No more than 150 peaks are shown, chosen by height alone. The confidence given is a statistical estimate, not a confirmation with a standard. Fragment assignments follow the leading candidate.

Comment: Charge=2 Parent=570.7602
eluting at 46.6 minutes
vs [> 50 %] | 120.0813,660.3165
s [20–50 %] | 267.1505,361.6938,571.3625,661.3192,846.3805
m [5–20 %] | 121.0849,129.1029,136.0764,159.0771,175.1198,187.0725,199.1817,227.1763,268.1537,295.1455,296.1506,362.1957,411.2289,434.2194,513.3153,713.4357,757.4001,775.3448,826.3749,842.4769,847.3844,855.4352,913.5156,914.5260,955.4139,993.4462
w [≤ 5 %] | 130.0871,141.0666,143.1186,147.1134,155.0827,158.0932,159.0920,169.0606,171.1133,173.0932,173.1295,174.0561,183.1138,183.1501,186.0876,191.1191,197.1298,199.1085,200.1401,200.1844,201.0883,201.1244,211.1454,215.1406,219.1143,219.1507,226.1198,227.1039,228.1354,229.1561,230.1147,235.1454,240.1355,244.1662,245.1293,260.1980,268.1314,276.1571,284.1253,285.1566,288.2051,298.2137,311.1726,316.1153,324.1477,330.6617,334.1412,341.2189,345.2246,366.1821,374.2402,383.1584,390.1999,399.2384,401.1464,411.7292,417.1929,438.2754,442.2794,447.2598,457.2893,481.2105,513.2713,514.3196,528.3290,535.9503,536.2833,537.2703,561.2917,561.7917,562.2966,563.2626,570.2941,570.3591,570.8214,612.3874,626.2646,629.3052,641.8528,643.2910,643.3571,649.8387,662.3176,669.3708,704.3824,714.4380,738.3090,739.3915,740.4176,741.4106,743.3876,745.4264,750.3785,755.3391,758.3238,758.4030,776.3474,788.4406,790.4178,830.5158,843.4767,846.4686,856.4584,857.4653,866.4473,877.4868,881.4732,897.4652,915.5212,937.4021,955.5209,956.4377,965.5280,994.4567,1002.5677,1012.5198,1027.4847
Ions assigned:
y1: 175.1198
y3: 434.2194
y4: 563.2626
y5: 660.3165
y5²⁺: 330.6617
y6: 775.3448
y7: 846.3805
y8: 993.4462
b2: 295.1455
b3: 366.1821
b4: 481.2105
y1-NH3: 158.0932
y3-NH3: 417.1929
y5-NH3: 643.2910
y6-NH3: 758.3238
a2: 267.1505
internal-AD-CO: 159.0771
internal-AD: 187.0725
internal-FA-CO: 191.1191
internal-PE-CO: 199.1085
internal-FA: 219.1143
internal-PE: 227.1039
internal-ADP: 284.1253
internal-FAD: 334.1412
immonium F: 120.0813
immonium F iso1: 121.0849
a2 iso1: 268.1537
b2 iso1: 296.1506
y5 iso1: 661.3192
y5 iso2: 662.3176
y6 iso1: 776.3474
y7 iso1: 847.3844
y8 iso1: 994.4567
Peptide: FFADPEMQR, probability 0.99
Modified residues: none | Molecular formula: C51H73N13O15S

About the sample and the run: Proteolysis was carried out with trypsin. Recorded with HCD fragmentation (instrument: Orbitrap Fusion).